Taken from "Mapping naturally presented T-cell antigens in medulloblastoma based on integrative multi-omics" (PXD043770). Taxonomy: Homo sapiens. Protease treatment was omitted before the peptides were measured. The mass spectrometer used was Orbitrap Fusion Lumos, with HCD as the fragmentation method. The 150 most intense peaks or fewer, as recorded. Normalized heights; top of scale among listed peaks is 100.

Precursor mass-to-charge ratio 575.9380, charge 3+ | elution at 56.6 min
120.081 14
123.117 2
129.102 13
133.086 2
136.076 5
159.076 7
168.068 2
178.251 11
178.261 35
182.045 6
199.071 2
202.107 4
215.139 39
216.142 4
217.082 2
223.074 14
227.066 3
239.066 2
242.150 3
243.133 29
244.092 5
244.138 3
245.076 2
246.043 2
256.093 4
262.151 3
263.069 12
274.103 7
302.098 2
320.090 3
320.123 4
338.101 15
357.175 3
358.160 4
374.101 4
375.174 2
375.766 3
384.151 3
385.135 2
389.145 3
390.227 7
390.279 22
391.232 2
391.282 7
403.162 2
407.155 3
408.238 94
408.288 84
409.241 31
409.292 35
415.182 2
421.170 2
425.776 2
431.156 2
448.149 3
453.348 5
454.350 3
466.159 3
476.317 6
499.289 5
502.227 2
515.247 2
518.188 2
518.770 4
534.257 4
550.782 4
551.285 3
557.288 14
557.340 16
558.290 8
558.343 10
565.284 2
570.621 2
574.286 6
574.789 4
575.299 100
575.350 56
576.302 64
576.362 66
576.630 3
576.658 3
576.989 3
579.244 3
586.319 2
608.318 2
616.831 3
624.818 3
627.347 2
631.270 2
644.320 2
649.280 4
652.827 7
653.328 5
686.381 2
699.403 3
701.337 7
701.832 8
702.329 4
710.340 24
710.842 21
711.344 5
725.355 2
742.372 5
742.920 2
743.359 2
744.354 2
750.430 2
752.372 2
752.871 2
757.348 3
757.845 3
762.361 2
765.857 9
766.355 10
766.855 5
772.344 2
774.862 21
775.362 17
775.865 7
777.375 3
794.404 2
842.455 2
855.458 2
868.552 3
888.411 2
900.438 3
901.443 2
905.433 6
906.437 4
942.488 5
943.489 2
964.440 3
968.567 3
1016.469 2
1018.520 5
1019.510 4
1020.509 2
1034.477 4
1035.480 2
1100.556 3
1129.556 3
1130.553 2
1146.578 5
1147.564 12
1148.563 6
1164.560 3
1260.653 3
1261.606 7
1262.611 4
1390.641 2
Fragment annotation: y2 +M[+15.9949]G 223.07, y3 +D 338.10, y4 +Q 466.16, y5 +L 579.24, y8 +KEQ 964.44, y10 +SL 1164.56, b2 +IE 243.13, b3 +D 358.16, b4 +G 415.18, b6 +FS 649.28, b7 +L 762.36, b9 +KE 1019.51, b10 +Q 1147.56, b10^2 574.29, b11 +L 1260.65, b13^2 +QD 752.37, y2-CH4SO 159.08, y3-CH4SO 274.10, y3-H2O 320.09, y4-H2O 448.15, y5-CH4SO 515.25, y7-CH4SO 772.34, y8-CH4SO 900.44, y10-CH4SO 1100.56, b6-H2O 631.27, b7-H2O 744.35, b10-H2O 1129.56, b10-H2O^2 565.28, b13-H2O^2 743.36, a2 215.14, EDG internal 302.10, DGF internal 320.12, LQD internal 357.18, DGFS internal 407.16, LKEQ internal 499.29, imm. F 120.08, a2 M+1 216.14, b2 M+1 244.14, b10^2 M+1 574.79, b13^2 M+1 752.87, y8-CH4SO M+1 901.44, b9 M+1 1020.51, b10-H2O M+1 1130.55, b10 M+1 1148.56
First choice: IEDGFSLKEQLQDM[+15.9949]G
Probability: 0.99
Modified residues: oxidation on M14 | Elemental formula: C73H116N18O28S | Calculated monoisotopic mass: 1724.7927 Da | Share of listed intensity explained: 19% | Cleavages seen: 11 of 14 | From protein: Antithrombin-III (SERPINC1, P01008) | Residues whose order the peaks leave open: I1-E2, K8-E9, M14-G15